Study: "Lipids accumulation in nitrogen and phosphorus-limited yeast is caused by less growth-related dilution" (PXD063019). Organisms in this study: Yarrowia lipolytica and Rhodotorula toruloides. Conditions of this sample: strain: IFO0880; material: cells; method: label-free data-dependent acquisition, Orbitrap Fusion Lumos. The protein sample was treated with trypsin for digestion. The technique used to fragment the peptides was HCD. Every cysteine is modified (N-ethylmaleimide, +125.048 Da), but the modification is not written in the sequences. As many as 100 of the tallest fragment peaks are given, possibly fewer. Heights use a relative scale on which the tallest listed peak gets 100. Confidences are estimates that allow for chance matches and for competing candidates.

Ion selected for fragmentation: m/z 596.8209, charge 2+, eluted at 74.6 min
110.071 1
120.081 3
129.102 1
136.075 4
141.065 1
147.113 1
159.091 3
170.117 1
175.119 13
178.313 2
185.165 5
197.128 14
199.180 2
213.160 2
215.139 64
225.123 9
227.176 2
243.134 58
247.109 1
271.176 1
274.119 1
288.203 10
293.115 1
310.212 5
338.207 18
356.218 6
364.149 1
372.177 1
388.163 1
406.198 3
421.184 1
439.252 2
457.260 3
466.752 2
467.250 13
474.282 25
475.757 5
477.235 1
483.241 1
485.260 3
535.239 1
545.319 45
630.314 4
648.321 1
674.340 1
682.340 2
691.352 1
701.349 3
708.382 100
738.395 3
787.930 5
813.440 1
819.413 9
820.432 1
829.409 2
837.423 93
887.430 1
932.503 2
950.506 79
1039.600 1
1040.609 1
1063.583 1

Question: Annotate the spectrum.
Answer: imm. Y = 136.075 | imm. W = 159.091 | y1 = 175.119 | int LL-CO = 199.180 | a2 = 215.139 | b2-H2O = 225.123 | int LL = 227.176 | b2 = 243.134 | y2-NH3 = 271.176 | y2 = 288.203 | int EY = 293.115 | b3-H2O = 338.207 | b3 = 356.218 | int EYA = 364.149 | int LEY = 406.198 | int YAW = 421.184 | y3-NH3 = 457.260 | y7-H2O 2+ = 466.752 | b4-H2O = 467.250 | y3 = 474.282 | y7 2+ = 475.757 | int LEYA = 477.235 | b4 = 485.260 | y4 = 545.319 | b5-H2O = 630.314 | b5 = 648.321 | y5-NH3 = 691.352 | b6-H2O = 701.349 | y5 = 708.382 | y6-H2O = 819.413 | y6 = 837.423 | b7-H2O = 887.430 | y7-H2O = 932.503 | y7 = 950.506 | y8 = 1063.583

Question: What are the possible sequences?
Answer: ELLEYAWIR
Estimated confidence: very high, 99%

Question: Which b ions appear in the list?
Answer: b2, b3, b4 and b5.

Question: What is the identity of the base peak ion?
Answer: What appears at m/z 708.382 is y5, namely the last 5 residues (YAWIR), charge 1+.

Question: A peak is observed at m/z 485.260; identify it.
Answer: What appears at m/z 485.260 is b4, namely the first 4 residues (ELLE), charge 1+.